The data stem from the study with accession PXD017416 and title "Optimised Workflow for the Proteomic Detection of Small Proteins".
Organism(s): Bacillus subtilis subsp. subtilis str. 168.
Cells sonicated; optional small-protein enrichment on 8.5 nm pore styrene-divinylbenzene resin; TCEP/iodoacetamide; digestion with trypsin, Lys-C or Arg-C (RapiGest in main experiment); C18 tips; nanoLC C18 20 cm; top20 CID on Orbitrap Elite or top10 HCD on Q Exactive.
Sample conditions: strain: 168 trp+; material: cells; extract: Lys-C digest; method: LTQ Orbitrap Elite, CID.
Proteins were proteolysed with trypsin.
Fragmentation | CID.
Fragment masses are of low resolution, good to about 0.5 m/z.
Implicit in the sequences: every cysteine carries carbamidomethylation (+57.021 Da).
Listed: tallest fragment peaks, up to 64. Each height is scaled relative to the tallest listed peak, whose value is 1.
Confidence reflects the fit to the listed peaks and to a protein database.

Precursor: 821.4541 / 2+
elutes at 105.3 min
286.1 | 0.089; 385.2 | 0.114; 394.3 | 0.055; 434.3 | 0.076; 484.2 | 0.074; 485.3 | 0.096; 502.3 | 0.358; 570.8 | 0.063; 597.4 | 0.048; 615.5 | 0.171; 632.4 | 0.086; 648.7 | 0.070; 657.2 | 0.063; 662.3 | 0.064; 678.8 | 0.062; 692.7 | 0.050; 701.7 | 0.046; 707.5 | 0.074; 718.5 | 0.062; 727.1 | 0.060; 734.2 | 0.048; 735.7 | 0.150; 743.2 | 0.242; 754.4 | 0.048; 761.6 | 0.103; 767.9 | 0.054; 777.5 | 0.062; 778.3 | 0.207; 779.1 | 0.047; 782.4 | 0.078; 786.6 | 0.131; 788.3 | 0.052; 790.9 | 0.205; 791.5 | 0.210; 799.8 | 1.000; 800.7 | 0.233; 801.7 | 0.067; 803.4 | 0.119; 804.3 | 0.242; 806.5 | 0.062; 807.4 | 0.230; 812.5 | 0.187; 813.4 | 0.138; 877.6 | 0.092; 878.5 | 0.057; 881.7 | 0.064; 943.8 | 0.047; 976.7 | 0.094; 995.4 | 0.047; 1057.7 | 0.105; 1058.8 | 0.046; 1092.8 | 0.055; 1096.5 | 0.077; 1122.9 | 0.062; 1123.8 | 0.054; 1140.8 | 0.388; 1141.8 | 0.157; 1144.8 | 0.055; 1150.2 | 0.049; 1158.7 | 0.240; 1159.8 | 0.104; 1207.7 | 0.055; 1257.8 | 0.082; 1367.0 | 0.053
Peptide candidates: {"(+43.01)-ELVVTNSIKLPEEK": 0.90}
Mods: carbamylation on the N-terminus
Formula: C72H124N18O25
Calculated monoisotopic mass: 1640.8985 Da
Precursor error: -3.0 ppm
Intensity explained: 37%
Bond coverage: 11 of 13
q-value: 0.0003
Measured neutral mass: 1640.894 Da
Order not fixed by the main ion series: P11-E12, E13-K14
Fragment matches:
- y4, 502.3
- y5, 615.5
- y6, 743.2
- y8, 943.8
- y9, 1057.7
- y10, 1158.7
- y11, 1257.8
- y13^2+, 735.7
- b2, 286.1
- b3, 385.2
- b7, 786.6
- b10, 1140.8
- b12, 1367.0
- y4-NH3, 485.3
- y5-H2O, 597.4
- b10-H2O, 1122.9
- precursor-H2O^2+, 812.5
- y9 iso1, 1058.8
- b10 iso1, 1141.8
- y10 iso1, 1159.8